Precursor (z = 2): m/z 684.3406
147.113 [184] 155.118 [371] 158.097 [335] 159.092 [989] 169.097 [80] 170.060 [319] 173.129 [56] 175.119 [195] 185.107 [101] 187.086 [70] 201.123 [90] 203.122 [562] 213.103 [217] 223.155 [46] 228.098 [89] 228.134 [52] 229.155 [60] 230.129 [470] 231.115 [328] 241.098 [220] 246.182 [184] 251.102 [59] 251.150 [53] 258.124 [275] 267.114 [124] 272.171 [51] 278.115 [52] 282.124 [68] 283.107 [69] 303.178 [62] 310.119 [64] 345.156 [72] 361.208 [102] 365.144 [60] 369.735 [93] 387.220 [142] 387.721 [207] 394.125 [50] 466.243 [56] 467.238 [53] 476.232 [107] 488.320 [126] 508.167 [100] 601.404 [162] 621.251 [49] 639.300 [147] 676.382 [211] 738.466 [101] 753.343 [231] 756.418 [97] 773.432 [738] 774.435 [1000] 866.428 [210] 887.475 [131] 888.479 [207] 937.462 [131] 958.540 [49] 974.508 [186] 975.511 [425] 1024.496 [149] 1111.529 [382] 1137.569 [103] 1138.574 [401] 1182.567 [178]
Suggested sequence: VMYSNPPLYGAR (99%)
Calculated monoisotopic mass: 1366.6704 Da
Mass error: -2.7 ppm
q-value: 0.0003
Organism: Bombyx mori
Residues the ladder does not order: V1-M2, P7-L8, G10-A11
Annotation: 175.119 [y1], 303.178 [y3], 466.243 [y4], 676.382 [y6], 773.432 [y7], 387.220 [y7²⁺], 887.475 [y8], 974.508 [y9], 1137.569 [y10], 231.115 [b2], 203.122 [a2], 365.144 [int YSN]

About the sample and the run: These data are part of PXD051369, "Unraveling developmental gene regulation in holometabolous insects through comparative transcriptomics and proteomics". The sample was taken from Bombyx mori. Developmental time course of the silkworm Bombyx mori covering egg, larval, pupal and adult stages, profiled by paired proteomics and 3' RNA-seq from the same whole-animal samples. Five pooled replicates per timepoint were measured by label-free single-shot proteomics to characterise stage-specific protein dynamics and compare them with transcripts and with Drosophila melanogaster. Experimental condition: material: whole animal; time: egg, freshly laid (white); stage: egg. Digest: trypsin. The instrument was Orbitrap Exploris 480, and the fragmentation method was HCD.